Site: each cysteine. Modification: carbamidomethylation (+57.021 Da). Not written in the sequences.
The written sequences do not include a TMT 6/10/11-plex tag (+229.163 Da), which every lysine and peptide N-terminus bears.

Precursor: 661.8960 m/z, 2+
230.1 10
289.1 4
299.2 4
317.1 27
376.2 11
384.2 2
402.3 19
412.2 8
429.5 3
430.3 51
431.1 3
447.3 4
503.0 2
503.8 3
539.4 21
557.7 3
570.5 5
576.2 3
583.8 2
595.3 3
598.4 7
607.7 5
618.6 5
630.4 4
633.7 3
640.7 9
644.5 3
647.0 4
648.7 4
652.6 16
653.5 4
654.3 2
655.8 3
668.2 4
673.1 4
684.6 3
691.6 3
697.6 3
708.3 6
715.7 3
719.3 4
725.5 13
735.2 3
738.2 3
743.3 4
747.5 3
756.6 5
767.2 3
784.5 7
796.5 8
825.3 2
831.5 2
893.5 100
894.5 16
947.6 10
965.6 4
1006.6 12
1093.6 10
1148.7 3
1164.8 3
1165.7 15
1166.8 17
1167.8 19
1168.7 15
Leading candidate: SLPAWYK
Posterior probability: 99%
Close rivals: none found
PTMs: only the fixed ones
Molecular formula: C59[13C]8H101N11[15N]2O14
Matched intensity: 57%
Cleavages seen: 6 of 6
Species: Homo sapiens
Neutral mass: 1321.777 Da
Residues the ladder does not order: none
Annotation:
317.1 → b(1)
376.2 → y(1)
402.3 → a(2)
412.2 → b(2)-18
430.3 → b(2)
431.1 → b(2) M+1
447.3 → y(5)^2+
503.8 → y(6)^2+
539.4 → y(2)
598.4 → b(4)
725.5 → y(3)
784.5 → b(5)
796.5 → y(4)
893.5 → y(5)
894.5 → y(5) M+1
947.6 → b(6)
1006.6 → y(6)

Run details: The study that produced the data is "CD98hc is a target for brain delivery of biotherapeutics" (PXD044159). The sample comes from Homo sapiens. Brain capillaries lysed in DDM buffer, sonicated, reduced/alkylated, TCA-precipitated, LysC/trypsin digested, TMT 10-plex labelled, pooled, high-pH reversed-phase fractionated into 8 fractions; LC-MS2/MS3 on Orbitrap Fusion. The protein sample was treated with trypsin for digestion. The peptide ions were fragmented by CID; the mass spectrometer was Orbitrap Fusion. Fragment m/z values are accurate only to about 0.5.